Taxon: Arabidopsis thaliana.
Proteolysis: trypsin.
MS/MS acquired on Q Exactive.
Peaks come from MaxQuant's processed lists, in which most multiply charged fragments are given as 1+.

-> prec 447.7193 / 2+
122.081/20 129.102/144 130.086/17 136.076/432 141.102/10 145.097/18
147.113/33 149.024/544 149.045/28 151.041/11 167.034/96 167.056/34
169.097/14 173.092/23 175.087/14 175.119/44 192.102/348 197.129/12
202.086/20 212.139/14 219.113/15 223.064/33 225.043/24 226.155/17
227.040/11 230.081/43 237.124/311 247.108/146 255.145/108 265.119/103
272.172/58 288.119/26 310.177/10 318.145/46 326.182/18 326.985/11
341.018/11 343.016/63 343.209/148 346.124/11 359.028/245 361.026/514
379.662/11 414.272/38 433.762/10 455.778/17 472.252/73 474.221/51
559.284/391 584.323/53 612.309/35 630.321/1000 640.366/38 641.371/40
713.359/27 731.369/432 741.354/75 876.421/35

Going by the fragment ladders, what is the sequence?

A neutral mass of 893.424 Da follows from the precursor at m/z 447.7193 with charge 2+.

We read the y series from the C-terminus, starting from water plus a proton (19.018):
y1 175.119: +156.101 = R
y2 272.172: +97.053 = P
y3 343.209: +71.037 = A
y4 472.252: +129.043 = E
y5 559.284: +87.032 = S
y6 630.321: +71.037 = A
y7 731.369: +101.048 = T
Spacing between the final y ion and MH+: 163.06 = Y

Matched to YTASEAPR, 893.424 Da calc.

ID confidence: confident, 99%
Labelled peaks:
ion	m/z
y1	175.119
y2	272.172
y3	343.209
y4	472.252
y5	559.284
y6	630.321
y7	731.369
b2	265.119
y2-NH3	255.145
y3-NH3	326.182
y6-H2O	612.309
y7-H2O	713.359
b2-H2O	247.108
b3-H2O	318.145
a2	237.124
int(AP-CO)	141.102
int(TA-CO)	145.097
int(AP)	169.097
int(TA)	173.092
int(ASE)	288.119
imm(Y)	136.076